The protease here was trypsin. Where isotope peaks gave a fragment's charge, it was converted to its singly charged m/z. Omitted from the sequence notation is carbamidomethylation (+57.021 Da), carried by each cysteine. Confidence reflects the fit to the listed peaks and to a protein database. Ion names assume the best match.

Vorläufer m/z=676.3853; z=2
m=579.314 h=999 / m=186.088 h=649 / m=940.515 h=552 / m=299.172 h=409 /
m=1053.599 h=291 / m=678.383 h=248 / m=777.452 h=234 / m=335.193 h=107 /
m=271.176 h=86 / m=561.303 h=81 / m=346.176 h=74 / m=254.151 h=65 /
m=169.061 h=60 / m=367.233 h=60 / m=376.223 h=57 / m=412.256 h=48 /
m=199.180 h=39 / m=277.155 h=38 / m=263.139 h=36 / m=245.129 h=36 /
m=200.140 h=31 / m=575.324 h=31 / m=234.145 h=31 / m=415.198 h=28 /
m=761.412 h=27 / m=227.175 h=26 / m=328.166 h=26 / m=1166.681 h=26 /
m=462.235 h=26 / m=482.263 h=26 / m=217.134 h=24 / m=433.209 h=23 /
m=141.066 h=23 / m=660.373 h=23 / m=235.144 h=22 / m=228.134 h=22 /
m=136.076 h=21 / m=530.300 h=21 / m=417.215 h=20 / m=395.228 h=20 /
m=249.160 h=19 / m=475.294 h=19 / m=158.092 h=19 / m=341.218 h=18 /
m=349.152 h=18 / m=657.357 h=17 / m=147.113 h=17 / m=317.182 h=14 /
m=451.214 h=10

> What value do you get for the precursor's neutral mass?
Evaluating 2 × (m/z − 1.00728) gives 1350.756 Da.

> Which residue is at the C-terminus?
K (lysine).

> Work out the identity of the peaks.
* 147.113 = y(1)+
* 234.145 = y(2)+
* 335.193 = y(3)+
* 482.263 = y(4)+
* 579.314 = y(5)+
* 678.383 = y(6)+
* 777.452 = y(7)+
* 940.515 = y(8)+
* 1053.599 = y(9)+
* 1166.681 = y(10)+
* 186.088 = b(2)+
* 299.172 = b(3)+
* 412.256 = b(4)+
* 575.324 = b(5)+
* 317.182 = y(3)-H2O+
* 561.303 = y(5)-H2O+
* 660.373 = y(6)-H2O+
* 169.061 = b(2)-NH3+
* 395.228 = b(4)-NH3+
* 657.357 = b(6)-NH3+
* 158.092 = a(2)+
* 271.176 = a(3)+
* 199.180 = int. IL-CO
* 200.140 = int. NI-CO
* 217.134 = int. PF-CO
* 227.175 = int. IL
* 228.134 = int. NI
* 235.144 = int. YV-CO
* 245.129 = int. PF
* 249.160 = int. LY-CO
* 263.139 = int. YV
* 277.155 = int. LY
* 328.166 = int. PFT-H2O
* 341.218 = int. NIL
* 346.176 = int. PFT
* 376.223 = int. LYV
* 433.209 = int. PFTS
* 475.294 = int. LYVV
* 136.076 = immonium Y

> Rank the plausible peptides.
ANILYVVPFTSK (secure)

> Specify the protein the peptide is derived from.
UDP-glucuronosyltransferase (SFRICE_012426, A0A2H1W5A1, Spodoptera frugiperda), residues 20 to 31 (other genes whose proteins hold it: 2).

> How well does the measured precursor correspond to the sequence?
The calculated m/z equals 676.3846; accordingly, the error equals +1.0 ppm.